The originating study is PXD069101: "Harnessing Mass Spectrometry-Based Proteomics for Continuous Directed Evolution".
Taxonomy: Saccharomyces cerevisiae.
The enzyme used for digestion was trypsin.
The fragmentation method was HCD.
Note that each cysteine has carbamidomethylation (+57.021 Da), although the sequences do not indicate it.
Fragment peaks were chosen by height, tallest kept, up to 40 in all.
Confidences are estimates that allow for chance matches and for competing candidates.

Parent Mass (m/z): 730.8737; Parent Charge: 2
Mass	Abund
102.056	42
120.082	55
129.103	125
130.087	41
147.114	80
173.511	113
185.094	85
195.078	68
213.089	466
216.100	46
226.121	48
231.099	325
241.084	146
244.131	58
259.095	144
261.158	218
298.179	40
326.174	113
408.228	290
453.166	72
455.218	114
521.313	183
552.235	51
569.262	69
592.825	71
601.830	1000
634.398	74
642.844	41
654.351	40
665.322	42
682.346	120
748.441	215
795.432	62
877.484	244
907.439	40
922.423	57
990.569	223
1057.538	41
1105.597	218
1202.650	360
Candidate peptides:
1) EEPDLENLLFNK (0.99)
Modifications: none
Chemical formula: C65H101N15O23
Theoretical neutral mass: 1459.7195 Da
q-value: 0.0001
Source protein: 6-phosphogluconate dehydrogenase, decarboxylating 1 (GND1, P38720)
Measured neutral mass: 1459.733 Da
Order not fixed by the main ion series: none
Assigned peaks: 102.056 is a_1, 120.082 is Imm-F, 129.103 is y_1-18, 130.087 is y_1-17, 147.114 is y_1, 185.094 is int(PD-28), 213.089 is int(PD), 231.099 is a_2, 241.084 is b_2-18, 244.131 is y_2-17, 259.095 is b_2, 261.158 is y_2, 326.174 is int(PDL), 408.228 is y_3, 453.166 is b_4-18, 455.218 is int(EPDL), 521.313 is y_4, 569.262 is int(PDLEN), 592.825 is y_10-18^2, 601.830 is y_10^2, 634.398 is y_5, 682.346 is int(PDLENL), 748.441 is y_6, 877.484 is y_7, 922.423 is b_8-18, 990.569 is y_8, 1105.597 is y_9, 1202.650 is y_10